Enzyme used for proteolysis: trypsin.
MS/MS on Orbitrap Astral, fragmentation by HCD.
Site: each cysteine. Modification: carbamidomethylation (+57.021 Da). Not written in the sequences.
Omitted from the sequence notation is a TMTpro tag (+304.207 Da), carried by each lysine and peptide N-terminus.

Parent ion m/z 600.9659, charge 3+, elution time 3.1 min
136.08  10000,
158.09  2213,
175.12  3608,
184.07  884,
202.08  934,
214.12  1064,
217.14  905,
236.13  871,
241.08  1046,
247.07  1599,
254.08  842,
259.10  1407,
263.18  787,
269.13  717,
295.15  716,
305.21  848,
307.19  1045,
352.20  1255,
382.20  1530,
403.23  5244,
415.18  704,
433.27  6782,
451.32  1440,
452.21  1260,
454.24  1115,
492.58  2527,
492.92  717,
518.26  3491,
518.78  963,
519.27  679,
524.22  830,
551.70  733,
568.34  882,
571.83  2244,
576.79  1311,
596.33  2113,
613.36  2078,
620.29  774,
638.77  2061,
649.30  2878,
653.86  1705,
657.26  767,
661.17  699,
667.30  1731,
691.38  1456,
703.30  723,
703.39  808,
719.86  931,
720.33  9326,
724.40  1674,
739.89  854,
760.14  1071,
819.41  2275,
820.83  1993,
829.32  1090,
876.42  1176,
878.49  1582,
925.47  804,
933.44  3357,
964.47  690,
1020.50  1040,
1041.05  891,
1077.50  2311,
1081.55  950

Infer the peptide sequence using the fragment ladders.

The precursor m/z of 600.9659 at charge 3+ translates to a neutral mass of 1799.876 Da.

The y series goes from the C-terminus, and its starting value is water plus a proton (19.018):
y1 175.12: +156.10 = R
y3 403.23: +228.11 = possibly D + L/I, or E + V, or M + P (order not shown)
y4 518.26: +115.03 = D
y5 649.30: +131.04 = M
y6 720.33: +71.03 = A
y7 819.41: +99.08 = V
y8 876.42: +57.01 = G
y9 933.44: +57.02 = G
y11 1077.50: +144.06 = possibly G + S (order not shown)
What is left from the last y ion to MH+: 723.38 = an unread stretch

b ladder, read from the N-terminal end, beginning with a proton (1.007):
b1 433.27: +432.26 = Q with the terminal +304.21
b2 596.33: +163.06 = Y
b3 724.40: +128.07 = Q
b ion 925.47: +201.07 = possibly N + S (order not shown)
b ion 1081.55: +156.08 = possibly G + V (order not shown)

Putting the steps together: QYQ<144.06>GGVAMD<228.11>R. This is not a full sequence.

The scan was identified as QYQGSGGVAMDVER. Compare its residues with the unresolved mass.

GS weighs 144.053, for the gap of 144.06.
VE weighs 228.111, for the gap of 228.11.
Calculated mass 1799.880 Da; observed 1799.876 Da.

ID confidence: 0.99
Peaks accounted for: y1 = 175.12, y3 = 403.23, y4 = 518.26, y5 = 649.30, y6 = 720.33, y7 = 819.41, y8 = 876.42, y9 = 933.44, y11 = 1077.50, b1 = 433.27, b2 = 596.33, b3 = 724.40, b6 = 925.47, b8 = 1081.55, y1-NH3 = 158.09, y6-NH3 = 703.30, b7-H2O = 964.47, a2 = 568.34, internal GSG-H2O = 184.07, internal GSG = 202.08, internal GGV = 214.12, internal MD = 247.07, internal GSGG = 259.10, imm Y = 136.08, tag ion = 305.21